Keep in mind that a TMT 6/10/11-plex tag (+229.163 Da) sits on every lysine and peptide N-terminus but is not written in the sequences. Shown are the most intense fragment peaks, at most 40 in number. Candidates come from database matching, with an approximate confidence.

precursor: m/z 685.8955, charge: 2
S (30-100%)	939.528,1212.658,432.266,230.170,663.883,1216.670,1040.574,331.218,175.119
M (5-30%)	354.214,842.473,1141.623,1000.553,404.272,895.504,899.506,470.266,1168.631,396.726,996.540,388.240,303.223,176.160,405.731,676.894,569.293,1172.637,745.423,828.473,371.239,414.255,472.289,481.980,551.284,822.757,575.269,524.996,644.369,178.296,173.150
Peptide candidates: {"TTPPTTATPVR": 0.99}
Formula: C57[13C]4H104N15[15N]O19 | Monoisotopic mass: 1369.7768 Da | Precursor error: -0.3 ppm | Cleavages seen: 9 of 10 | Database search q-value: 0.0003 | Neutral mass: 1369.776 Da
Ion assignments:
ion	m/z
y1	175.12
y3	371.24
y4	472.29
y6	644.37
y7	745.42
y8	842.47
y9	939.53
y9(2+)	470.27
y10	1040.57
b1	331.22
b2	432.27
b6	828.47
b7	899.51
b8	1000.55
y3-NH3	354.21
b2-H2O	414.26
a1	303.22
a2	404.27
prec-H2O(2+)	676.89
internal-PPTTAT	569.29
cleaved tag	230.17

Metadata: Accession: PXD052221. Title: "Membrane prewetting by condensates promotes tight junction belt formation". The sample was taken from Canis lupus familiaris. Recorded for this sample: strain: MDCK-II. Protein cleavage by trypsin. The instrument was Orbitrap Fusion Lumos.